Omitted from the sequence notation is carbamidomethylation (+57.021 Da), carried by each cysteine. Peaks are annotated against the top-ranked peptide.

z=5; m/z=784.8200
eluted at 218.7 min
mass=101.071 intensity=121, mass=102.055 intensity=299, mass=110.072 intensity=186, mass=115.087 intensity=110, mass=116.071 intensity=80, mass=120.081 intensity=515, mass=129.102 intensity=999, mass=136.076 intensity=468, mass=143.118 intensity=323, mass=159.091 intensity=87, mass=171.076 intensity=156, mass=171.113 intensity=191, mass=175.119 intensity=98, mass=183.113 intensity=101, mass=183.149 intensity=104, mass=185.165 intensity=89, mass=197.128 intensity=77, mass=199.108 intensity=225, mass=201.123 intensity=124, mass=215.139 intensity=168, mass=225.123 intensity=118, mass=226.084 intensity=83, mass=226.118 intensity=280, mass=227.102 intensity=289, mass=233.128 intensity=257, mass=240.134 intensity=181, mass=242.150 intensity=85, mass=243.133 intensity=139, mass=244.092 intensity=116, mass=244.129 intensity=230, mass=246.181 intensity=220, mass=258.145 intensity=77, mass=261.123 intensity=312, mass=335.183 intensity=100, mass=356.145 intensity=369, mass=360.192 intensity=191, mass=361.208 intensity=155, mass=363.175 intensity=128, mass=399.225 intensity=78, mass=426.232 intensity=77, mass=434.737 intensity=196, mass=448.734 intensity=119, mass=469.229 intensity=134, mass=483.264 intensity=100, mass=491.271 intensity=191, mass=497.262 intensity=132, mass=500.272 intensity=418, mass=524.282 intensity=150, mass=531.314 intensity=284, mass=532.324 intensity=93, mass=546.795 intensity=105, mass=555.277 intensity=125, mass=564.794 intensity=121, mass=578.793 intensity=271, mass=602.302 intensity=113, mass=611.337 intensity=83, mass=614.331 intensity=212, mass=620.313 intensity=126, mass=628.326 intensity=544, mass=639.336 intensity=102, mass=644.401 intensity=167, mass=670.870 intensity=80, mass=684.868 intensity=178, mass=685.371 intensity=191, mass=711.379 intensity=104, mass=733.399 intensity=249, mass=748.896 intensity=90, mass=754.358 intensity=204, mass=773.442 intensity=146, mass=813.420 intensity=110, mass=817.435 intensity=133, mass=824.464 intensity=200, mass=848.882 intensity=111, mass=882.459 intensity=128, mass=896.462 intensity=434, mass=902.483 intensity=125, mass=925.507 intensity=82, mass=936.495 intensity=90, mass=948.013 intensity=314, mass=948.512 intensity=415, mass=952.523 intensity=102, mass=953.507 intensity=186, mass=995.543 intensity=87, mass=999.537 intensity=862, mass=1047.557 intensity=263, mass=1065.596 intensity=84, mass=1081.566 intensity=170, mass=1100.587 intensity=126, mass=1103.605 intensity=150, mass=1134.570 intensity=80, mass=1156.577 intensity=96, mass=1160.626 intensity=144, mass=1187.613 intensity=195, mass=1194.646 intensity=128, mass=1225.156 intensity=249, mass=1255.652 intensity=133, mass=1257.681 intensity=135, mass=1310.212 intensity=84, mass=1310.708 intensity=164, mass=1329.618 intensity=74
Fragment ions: 246.18 = y2 | 361.21 = y3 | 531.31 = y5 | 644.40 = y6 | 773.44 = y7 | 902.48 = y8 | 999.54 = y9 | 500.27 = y9^2+ | 1100.59 = y10 | 1187.61 = y11 | 226.12 = b3 | 363.18 = b4 | 491.27 = b5 | 620.31 = b6 | 733.40 = b7 | 896.46 = b8 | 448.73 = b8^2+ | 497.26 = b9^2+ | 1156.58 = b10 | 578.79 = b10^2+ | 1255.65 = b11 | 628.33 = b11^2+ | 684.87 = b12^2+ | 748.90 = b13^2+ | 813.42 = b14^2+ | 948.01 = b16^2+ | 1103.61 = b19^2+ | 1160.63 = b20^2+ | 1225.16 = b21^2+ | 1310.21 = b23^2+ | 602.30 = b6-H2O | 101.07 = a2 | 335.18 = a4 | 143.12 = internal LG-CO | 171.11 = internal LG | 183.11 = internal IS-H2O | 197.13 = internal TL-H2O | 199.11 = internal PT | 201.12 = internal IS | 215.14 = internal TL | 225.12 = internal EI-H2O | 226.08 = internal NE-H2O | 227.10 = internal PE | 233.13 = internal YP-CO | 240.13 = internal KE-H2O | 242.15 = internal IQ | 243.13 = internal EI | 244.09 = internal NE | 244.13 = internal DK | 258.15 = internal KE | 261.12 = internal YP | 356.15 = internal PEE | 360.19 = internal PYV | 399.23 = internal ISTP | 426.23 = internal PTLN | 469.23 = internal PEEL | 555.28 = internal PTLNE | 639.34 = internal PEELGL | 102.06 = imm(E) | 110.07 = imm(H) | 136.08 = imm(Y) | 685.37 = b12^2+ M+1 | 948.51 = b16^2+ M+1 | 1310.71 = b23^2+ M+1
Peptide: AGPHKEIYPYVIQELRPTLNELGISTPEELGLDKV isolated at M+1 (confidence 70%); or AGPHKEIYPYVIQELRPTLN(deam)ELGISTPEELGLDKV (confidence 20%)
The extra dalton could be deamidation or an isotope peak.
Source protein: Cytochrome c oxidase subunit 5A, mitochondrial (COX5A, P20674)
Position in protein: 116-150
Species: Homo sapiens

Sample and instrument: This one is from Homo sapiens. Experimental condition: material: peripheral blood mononuclear cells; treatment: inflammatory stimulation; extract: nuclear proteins; method: Q Exactive LC-MS/MS. MS/MS fragmentation: HCD.